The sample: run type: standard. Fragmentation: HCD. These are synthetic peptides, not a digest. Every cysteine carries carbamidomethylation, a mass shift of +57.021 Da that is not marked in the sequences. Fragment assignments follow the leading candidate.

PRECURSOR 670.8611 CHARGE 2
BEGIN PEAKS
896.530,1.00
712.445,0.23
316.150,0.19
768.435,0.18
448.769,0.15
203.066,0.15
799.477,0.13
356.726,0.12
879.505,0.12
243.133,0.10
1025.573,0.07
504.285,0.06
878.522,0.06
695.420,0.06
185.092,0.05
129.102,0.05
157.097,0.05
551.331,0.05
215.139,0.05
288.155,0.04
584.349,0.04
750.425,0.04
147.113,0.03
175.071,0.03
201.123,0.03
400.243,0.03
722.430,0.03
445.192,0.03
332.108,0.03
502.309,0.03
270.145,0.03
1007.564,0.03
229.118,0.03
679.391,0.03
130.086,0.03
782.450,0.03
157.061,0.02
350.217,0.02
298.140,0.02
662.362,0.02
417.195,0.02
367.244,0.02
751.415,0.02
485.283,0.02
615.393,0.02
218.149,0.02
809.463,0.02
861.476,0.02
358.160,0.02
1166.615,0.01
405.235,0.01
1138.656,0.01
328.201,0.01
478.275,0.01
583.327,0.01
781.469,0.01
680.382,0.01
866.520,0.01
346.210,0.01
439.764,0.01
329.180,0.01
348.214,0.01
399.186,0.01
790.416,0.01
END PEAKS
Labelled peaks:
147.11,y1
218.15,y2
346.21,y3
502.31,y4
615.39,y5
712.45,y6
356.73,y6^2
799.48,y7
400.24,y7^2
896.53,y8
448.77,y8^2
1025.57,y9
1138.66,y10
203.07,b2
316.15,b3
445.19,b4
129.10,y1-H2O
130.09,y1-NH3
201.12,y2-NH3
329.18,y3-NH3
485.28,y4-NH3
695.42,y6-NH3
348.21,y6-NH3^2
781.47,y7-H2O
782.45,y7-NH3
878.52,y8-H2O
879.51,y8-NH3
439.76,y8-H2O^2
1007.56,y9-H2O
504.29,y9-H2O^2
298.14,b3-H2O
175.07,a2
288.16,a3
417.20,a4
157.10,PS-CO internal
185.09,PS internal
215.14,LE-CO internal
229.12,DL internal
243.13,LE internal
358.16,DLE internal
367.24,PLR internal
551.33,PSPLR internal
679.39,PSPLRQ internal
Proposed peptide: SDLEPSPLRQAK
Confidence: 99%
PTMs: none | Explained intensity: 85% | Measured neutral mass: 1339.708 Da